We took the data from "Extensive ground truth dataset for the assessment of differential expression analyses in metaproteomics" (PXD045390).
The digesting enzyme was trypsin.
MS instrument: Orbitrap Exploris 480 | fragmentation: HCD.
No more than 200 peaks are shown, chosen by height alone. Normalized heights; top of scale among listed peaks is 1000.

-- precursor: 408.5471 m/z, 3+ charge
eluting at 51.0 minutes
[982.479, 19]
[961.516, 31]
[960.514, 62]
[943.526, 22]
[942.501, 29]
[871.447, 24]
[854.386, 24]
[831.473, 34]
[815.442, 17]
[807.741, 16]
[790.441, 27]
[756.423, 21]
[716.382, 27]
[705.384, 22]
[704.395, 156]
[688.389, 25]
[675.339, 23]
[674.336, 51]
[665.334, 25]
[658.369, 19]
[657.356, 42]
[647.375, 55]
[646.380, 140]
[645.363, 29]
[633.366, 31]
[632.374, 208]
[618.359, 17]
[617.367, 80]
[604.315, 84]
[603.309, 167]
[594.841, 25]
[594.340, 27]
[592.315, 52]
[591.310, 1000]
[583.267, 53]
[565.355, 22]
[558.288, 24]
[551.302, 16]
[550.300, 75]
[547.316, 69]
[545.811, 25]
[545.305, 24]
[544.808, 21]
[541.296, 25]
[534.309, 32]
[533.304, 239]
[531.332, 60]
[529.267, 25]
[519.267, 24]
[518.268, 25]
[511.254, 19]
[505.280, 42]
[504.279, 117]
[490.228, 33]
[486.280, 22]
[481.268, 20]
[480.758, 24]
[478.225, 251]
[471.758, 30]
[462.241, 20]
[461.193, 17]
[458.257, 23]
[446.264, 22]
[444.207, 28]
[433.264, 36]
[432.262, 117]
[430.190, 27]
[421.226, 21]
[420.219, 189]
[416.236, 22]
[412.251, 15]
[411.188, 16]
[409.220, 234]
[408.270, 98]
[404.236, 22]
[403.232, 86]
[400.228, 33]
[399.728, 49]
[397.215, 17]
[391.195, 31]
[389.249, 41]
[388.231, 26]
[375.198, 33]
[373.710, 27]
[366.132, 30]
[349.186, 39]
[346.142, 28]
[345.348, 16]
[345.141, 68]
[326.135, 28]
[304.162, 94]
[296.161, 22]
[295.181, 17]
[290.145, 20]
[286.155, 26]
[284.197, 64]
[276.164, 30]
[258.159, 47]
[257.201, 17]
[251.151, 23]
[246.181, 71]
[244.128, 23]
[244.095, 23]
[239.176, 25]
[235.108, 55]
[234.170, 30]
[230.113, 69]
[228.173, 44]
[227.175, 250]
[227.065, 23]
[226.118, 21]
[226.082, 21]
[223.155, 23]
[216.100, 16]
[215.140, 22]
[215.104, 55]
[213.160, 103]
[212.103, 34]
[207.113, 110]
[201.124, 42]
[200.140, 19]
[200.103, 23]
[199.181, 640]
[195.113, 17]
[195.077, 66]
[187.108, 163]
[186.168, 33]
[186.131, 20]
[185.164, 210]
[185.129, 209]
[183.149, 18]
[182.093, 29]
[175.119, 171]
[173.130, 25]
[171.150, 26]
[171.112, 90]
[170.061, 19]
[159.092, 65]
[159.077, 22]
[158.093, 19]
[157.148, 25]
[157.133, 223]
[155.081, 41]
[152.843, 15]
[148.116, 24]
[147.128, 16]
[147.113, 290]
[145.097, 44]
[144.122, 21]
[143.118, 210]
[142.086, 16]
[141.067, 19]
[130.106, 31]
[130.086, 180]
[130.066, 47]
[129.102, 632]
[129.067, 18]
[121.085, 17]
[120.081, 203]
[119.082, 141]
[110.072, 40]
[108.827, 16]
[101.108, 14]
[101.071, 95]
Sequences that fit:
  KLSETDFVER - 90%
Precursor error: +0.1 ppm | Explained intensity: 8% | Backbone bonds with an ion: 6 of 9 | Measured neutral mass: 1222.619 Da | Order taken from the database: K1-E4
Fragment assignments:
a1: 101.108
F immonium: 120.081
F immonium isotope: 121.085
y1-NH3: 158.093
y1: 175.119
y2-H2O: 286.155
y2: 304.162
y3: 403.232
y3 isotope: 404.236
b4: 458.257
b5-H2O: 541.296
y4: 550.300
y4 isotope: 551.302
y5: 665.334
b6: 674.336
b6 isotope: 675.339
Further peaks fit a co-eluting peptide: TQDVVKEGDKVWVK (4+, m/z 408.48): y1 147.113, b2 230.113, y2 246.181, b3 345.141, y3 432.262, b4 444.207, y4 531.332, y7 831.473, y8 960.514